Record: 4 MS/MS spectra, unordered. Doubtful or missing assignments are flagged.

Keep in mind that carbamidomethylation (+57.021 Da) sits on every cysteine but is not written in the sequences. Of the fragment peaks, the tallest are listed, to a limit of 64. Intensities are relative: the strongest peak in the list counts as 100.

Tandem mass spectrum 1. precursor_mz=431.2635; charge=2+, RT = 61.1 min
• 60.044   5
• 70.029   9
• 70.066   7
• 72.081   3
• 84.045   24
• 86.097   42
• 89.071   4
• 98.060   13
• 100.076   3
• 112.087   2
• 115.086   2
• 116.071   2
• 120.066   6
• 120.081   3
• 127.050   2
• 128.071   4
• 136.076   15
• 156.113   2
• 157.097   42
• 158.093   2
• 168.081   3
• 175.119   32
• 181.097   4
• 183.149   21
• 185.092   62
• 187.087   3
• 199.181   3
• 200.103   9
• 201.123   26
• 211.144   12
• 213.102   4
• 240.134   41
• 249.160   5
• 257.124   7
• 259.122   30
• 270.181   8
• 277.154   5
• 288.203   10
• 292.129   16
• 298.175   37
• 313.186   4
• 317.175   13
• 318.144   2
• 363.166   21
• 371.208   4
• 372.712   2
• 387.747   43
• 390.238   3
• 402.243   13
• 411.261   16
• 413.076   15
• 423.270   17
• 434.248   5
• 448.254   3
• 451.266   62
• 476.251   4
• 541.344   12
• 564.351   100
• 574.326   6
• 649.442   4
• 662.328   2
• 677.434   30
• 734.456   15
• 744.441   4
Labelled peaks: a1 = 60.044; immonium P = 70.066; immonium L/I = 86.097; immonium R-NH3 = 112.087; immonium Y = 136.076; a2 = 157.097; y1-NH3 = 158.093; y1 = 175.119; b2 = 185.092; y2 = 288.203; y6²⁺ = 387.747; YLI internal = 390.238; b5 = 574.326; y5 = 677.434
What it could be:
1) SPYLILR (possible)
2) SPLYILR (unlikely)

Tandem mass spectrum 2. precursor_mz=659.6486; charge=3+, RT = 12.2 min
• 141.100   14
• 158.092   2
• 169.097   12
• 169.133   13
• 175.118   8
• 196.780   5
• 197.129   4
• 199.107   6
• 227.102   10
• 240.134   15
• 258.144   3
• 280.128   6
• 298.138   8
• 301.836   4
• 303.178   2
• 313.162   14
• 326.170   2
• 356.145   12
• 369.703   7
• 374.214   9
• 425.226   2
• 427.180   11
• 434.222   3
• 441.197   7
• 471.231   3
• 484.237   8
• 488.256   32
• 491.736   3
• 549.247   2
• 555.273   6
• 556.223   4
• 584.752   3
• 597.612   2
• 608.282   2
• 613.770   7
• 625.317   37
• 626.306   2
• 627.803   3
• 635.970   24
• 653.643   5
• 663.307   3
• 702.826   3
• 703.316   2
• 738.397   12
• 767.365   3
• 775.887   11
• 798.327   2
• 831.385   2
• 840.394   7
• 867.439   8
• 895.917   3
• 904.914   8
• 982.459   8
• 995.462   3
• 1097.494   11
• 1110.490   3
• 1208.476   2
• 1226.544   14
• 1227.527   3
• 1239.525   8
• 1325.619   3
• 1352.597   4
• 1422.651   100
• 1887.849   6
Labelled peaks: a2 = 141.100; y1-NH3 = 158.092; b2 = 169.097; PV-CO internal = 169.133; y1 = 175.118; PV internal = 197.129; PE-CO internal = 199.107; PE internal = 227.102; EK-H2O internal = 240.134; EK internal = 258.144; b3-H2O = 280.128; b3 = 298.138; y2 = 303.178; y5²⁺ = 313.162; PVE internal = 326.170; PEE internal = 356.145; y6²⁺ = 369.703; y3 = 374.214; y7-H2O²⁺ = 425.226; b4 = 427.180; y7²⁺ = 434.222; PVED internal = 441.197; y4-NH3 = 471.231; PEEK internal = 484.237; y4 = 488.256; y8²⁺ = 491.736; y9²⁺ = 549.247; b5 = 555.273; PVEDD internal = 556.223; y5-NH3 = 608.282; y10²⁺ = 613.770; y5 = 625.317; y16³⁺ = 635.970; parent-H2O³⁺ = 653.643; y11²⁺ = 663.307; y12-H2O²⁺ = 702.826; y12-NH3²⁺ = 703.316; y6 = 738.397; y13-NH3²⁺ = 767.365; y13²⁺ = 775.887; y14-H2O²⁺ = 831.385; y14²⁺ = 840.394; y7 = 867.439; y15-H2O²⁺ = 895.917; y15²⁺ = 904.914; y8 = 982.459; b9 = 995.462; y9 = 1097.494; b10 = 1110.490; y10 = 1226.544; b11 = 1239.525; y11 = 1325.619; b12 = 1352.597; y12 = 1422.651; y16-H2O = 1887.849
What it could be:
1) APEEKPVEDDELHNAQR (confident)
Precursor mass error: +0.2 ppm

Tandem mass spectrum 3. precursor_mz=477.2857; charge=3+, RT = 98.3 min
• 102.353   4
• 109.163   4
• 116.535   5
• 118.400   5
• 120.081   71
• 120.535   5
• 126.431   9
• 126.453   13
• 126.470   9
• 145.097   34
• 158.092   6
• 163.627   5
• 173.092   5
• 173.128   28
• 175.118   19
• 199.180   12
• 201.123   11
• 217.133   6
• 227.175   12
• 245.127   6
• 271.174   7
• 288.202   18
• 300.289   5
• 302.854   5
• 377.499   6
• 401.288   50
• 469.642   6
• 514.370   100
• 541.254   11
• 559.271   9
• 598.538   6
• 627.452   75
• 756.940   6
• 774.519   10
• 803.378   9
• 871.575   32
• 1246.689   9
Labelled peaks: immonium F = 120.081; a2 = 145.097; y1-NH3 = 158.092; b2 = 173.092; SI-CO internal = 173.128; y1 = 175.118; LL-CO internal = 199.180; SI internal = 201.123; PF-CO internal = 217.133; LL internal = 227.175; PF internal = 245.127; y2-NH3 = 271.174; y2 = 288.202; y3 = 401.288; y4 = 514.370; b6 = 559.271; y5 = 627.452; y6 = 774.519; y7 = 871.575
What it could be:
1) TASIADPFLLLIR (confident)
Precursor mass error: +0.9 ppm

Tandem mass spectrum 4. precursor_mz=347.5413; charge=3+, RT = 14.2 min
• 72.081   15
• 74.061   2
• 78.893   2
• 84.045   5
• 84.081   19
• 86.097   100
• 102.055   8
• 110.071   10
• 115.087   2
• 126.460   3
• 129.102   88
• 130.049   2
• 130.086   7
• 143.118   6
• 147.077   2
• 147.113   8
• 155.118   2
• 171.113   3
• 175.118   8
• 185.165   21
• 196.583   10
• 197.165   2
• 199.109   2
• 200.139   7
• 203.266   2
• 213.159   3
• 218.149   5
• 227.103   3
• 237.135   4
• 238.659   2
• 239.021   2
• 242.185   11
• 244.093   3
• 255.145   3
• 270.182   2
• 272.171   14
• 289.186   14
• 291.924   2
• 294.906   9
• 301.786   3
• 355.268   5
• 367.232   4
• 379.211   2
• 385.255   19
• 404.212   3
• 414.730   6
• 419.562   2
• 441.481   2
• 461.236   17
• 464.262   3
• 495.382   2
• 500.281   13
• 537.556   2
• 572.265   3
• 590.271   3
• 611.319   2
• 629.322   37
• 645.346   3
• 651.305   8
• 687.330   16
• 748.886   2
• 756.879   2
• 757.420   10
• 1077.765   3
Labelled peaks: immonium V = 72.081; immonium E-H2O = 84.045; immonium K-NH3 = 84.081; immonium L/I = 86.097; immonium E = 102.055; VA-CO internal = 143.118; VA internal = 171.113; y1 = 175.118; a2 = 185.165; AK internal = 200.139; b2 = 213.159; y2-NH3 = 255.145; y2 = 272.171; y6²⁺ = 379.211; y3 = 385.255; y7²⁺ = 414.730; y8²⁺ = 464.262; y4 = 500.281; y5-H2O = 611.319; y5 = 629.322; y6 = 757.420
What it could be:
1) LVAKEDIPR (confident)
Precursor mass error: -0.5 ppm
Probably co-isolated: LKIPEGDAAK [z=3] - y1 = 147.113; y2 = 218.149; b2 = 242.185; y3 = 289.186; b3 = 355.268; y4 = 404.212; y5 = 461.236; y7 = 687.330

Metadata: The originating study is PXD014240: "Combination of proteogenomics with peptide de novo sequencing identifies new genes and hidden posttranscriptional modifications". The sample analysed here came from Sordaria macrospora. Sample details: strain: R19027 (wild type); genotype: wild type; genome: PRJNA391581; material: mycelium; time: 7 days; medium: BMM liquid medium; method: trypsin digestion, pH 8. Protease: trypsin.